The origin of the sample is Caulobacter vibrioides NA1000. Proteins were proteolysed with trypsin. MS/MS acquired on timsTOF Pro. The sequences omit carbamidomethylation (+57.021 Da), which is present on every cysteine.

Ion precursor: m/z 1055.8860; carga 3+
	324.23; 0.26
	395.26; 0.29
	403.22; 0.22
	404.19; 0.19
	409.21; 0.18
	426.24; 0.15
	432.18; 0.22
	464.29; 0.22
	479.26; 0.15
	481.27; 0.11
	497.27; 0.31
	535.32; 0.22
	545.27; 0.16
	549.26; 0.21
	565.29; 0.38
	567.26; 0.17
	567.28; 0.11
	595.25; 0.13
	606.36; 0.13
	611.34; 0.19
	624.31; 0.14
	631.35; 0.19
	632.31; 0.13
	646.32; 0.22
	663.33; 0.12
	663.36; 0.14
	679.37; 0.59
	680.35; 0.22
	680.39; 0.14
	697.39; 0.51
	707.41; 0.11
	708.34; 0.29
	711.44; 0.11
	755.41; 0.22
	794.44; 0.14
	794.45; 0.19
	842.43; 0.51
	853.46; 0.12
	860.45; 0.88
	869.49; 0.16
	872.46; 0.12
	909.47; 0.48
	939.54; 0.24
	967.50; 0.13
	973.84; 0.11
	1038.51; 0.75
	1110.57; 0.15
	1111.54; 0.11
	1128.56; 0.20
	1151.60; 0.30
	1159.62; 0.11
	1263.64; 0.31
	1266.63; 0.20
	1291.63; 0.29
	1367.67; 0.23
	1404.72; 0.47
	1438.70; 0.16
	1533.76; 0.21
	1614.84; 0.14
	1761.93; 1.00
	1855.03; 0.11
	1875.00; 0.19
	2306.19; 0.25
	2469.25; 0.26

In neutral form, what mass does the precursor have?
3164.636 Da. Working: subtract the proton mass 1.00728 from the m/z, then multiply by 3.

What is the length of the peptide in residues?
A total of 30 residues.

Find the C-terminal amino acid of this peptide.
Residue: lysine (K).

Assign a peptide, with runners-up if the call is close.
QTPVASIYPNGYLPIIATDIEDSTAAFGLK
Confidence: confident, 99%

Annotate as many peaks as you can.
324.23 [int(LPI)] | 395.26 [int(PIIA)] | 409.21 [b4-NH3] | 426.24 [b4] | 432.18 [int(YPNG)] | 464.29 [y4] | 479.26 [b5-H2O] | 497.27 [b5] | 535.32 [y5] | 545.27 [int(PNGYL)] | 567.28 [b6-NH3] | 606.36 [y6] | 611.34 [int(PIIATD)] | 631.35 [int(PVASIY)] | 679.37 [b7-H2O] | 697.39 [b7] | 707.41 [y7] | 794.44 [y8] | 842.43 [b8-H2O] | 860.45 [b8] | 872.46 [y17-H2O++] | 909.47 [y9] | 1038.51 [y10] | 1110.57 [b11-H2O] | 1111.54 [b11-NH3] | 1128.56 [b11] | 1151.60 [y11] | 1263.64 [a12] | 1266.63 [y12] | 1291.63 [b12] | 1367.67 [y13] | 1404.72 [b13] | 1438.70 [y14] | 1533.76 [y15-H2O] | 1614.84 [b15] | 1761.93 [y17] | 1875.00 [y18] | 2306.19 [y22] | 2469.25 [y23]

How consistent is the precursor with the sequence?
The error is +2.5 ppm relative to the theoretical m/z of 1055.8833.

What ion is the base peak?
mz=1761.93; ion=y17; description=the last 17 residues (PIIATDIEDSTAAFGLK), charge 1+

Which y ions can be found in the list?
y4, y5, y6, y7, y8, y9, y10, y11, y12, y13, y14, y17, y18, y22 and y23.

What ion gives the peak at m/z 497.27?
m/z 497.27 is identified as b5, representing the first 5 residues (QTPVA), charge 1+.